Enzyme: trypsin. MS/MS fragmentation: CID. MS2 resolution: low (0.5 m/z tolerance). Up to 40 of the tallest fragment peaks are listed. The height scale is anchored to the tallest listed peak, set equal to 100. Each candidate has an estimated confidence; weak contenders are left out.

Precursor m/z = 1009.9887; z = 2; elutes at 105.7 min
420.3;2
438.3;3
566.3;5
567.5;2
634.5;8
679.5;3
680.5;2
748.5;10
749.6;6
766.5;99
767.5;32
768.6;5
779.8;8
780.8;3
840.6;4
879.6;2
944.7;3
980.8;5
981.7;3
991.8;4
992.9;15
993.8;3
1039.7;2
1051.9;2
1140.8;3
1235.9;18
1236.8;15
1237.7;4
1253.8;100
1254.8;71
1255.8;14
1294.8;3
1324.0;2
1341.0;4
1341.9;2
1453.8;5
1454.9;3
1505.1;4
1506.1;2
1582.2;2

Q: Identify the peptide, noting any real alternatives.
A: LGTDQPLDQATISLQM(ox)GTN, probability 0.99

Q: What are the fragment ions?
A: 438.3: y4; 566.3: y5 +Q; 679.5: y6 +L; 766.5: y7 +S; 879.6: y8 +I; 980.8: y9 +T; 1294.8: y12 +DQA; 1505.1: y14 +PL; 840.6: b8; 1039.7: b10 +QA; 1140.8: b11 +T; 1253.8: b12 +I; 1341.0: b13 +S; 1453.8: b14 +L; 1582.2: b15 +Q; 420.3: y4-H2O; 748.5: y7-H2O; 1235.9: b12-H2O; 767.5: y7 iso1; 981.7: y9 iso1; 1254.8: b12 iso1; 1341.9: b13 iso1; 1454.9: b14 iso1; 1506.1: y14 iso1

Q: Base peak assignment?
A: The m/z 1253.8 peak is b12, meaning the first 12 residues (LGTDQPLDQATI), charge 1+.